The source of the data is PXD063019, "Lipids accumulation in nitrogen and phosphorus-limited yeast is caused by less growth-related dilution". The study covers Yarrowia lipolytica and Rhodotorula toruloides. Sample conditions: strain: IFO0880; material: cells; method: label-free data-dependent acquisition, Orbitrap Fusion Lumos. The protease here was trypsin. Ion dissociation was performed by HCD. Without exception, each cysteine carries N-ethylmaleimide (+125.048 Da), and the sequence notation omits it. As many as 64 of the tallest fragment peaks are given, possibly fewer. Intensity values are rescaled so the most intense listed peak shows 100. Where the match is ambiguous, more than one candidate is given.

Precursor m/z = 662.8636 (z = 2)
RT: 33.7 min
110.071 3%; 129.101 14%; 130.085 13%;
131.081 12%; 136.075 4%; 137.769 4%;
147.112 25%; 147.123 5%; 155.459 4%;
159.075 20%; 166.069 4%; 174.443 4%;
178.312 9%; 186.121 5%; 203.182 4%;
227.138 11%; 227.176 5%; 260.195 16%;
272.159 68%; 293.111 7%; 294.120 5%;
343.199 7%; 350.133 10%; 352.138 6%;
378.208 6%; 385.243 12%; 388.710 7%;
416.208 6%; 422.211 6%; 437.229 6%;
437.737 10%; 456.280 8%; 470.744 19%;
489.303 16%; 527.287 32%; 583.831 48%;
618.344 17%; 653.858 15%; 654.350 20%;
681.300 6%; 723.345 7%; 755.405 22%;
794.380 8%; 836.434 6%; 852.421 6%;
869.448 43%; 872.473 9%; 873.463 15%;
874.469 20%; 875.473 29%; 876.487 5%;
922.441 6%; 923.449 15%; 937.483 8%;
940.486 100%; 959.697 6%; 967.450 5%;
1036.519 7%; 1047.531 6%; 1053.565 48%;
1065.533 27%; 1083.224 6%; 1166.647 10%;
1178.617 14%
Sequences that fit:
1. SALLANHETQLK (confident)
Modifications: none
Molecular formula: C57H97N17O19
Calculated monoisotopic mass: 1323.7147 Da
Precursor mass error: -1.5 ppm
Cleavage: one end was not made by the enzyme
Labelled peaks:
  110.07 immonium H
  129.10 y1-18
  130.09 y1-17
  131.08 a2
  147.11 y1
  159.08 b2
  227.18 int(LL)
  260.20 y2
  272.16 b3
  343.20 int(TQL)
  378.21 y6(2+)
  385.24 b4
  456.28 b5
  470.74 y8(2+)
  489.30 y4
  527.29 y9(2+)
  583.83 y10(2+)
  618.34 y5
  653.86 p-18(2+)
  654.35 p-17(2+)
  755.41 y6
  836.43 b8
  852.42 y7-17
  869.45 y7
  923.45 y8-17
  937.48 b9
  940.49 y8
  1047.53 b10-18
  1053.57 y9
  1065.53 b10
  1166.65 y10
  1178.62 b11